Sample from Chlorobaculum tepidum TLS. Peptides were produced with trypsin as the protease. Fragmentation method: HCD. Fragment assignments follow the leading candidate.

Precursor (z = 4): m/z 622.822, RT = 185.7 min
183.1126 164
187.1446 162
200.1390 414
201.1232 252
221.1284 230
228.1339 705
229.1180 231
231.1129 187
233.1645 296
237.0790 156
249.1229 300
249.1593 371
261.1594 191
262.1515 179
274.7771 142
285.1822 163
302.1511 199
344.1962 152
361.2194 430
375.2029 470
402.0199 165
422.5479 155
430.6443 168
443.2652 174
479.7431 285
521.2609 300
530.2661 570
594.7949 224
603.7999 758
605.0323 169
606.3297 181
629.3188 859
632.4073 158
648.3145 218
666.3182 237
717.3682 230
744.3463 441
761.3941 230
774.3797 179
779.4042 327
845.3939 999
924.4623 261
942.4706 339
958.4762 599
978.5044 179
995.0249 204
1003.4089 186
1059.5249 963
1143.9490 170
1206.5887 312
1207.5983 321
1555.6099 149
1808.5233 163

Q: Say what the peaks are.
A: y2 = 262.1515, y3 = 361.2194, y5 = 629.3188, y6 = 744.3463, y7 = 845.3939, y8 = 958.4762, y8²⁺ = 479.7431, y9 = 1059.5249, y9²⁺ = 530.2661, y10 = 1206.5887, y10²⁺ = 603.7999, y12²⁺ = 717.3682, b5 = 666.3182, b6 = 779.4042, b7 = 942.4706, y3-NH3 = 344.1962, y9-H2O²⁺ = 521.2609, y10-H2O²⁺ = 594.7949, b5-H2O = 648.3145, b6-H2O = 761.3941, b7-H2O = 924.4623, a2 = 249.1229, internal-LN-CO = 200.1390, internal-LN = 228.1339, internal-FL-CO = 233.1645, internal-FL = 261.1594, internal-NFL = 375.2029, y10 isotope = 1207.5983

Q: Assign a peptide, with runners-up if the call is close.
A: EFKNFLYLNLFTLTDHMVSR
Match confidence: 0.99

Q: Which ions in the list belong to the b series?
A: b5, b6 and b7.

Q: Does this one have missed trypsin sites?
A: Yes: after K3 (1 in all).

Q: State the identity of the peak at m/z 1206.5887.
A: m/z 1206.5887 is y10: the last 10 residues (FTLTDHMVSR), charge 1+.

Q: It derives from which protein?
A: Oxidoreductase, short-chain dehydrogenase/reductase family (CT1774, Q8KBL2), residues 106 to 125.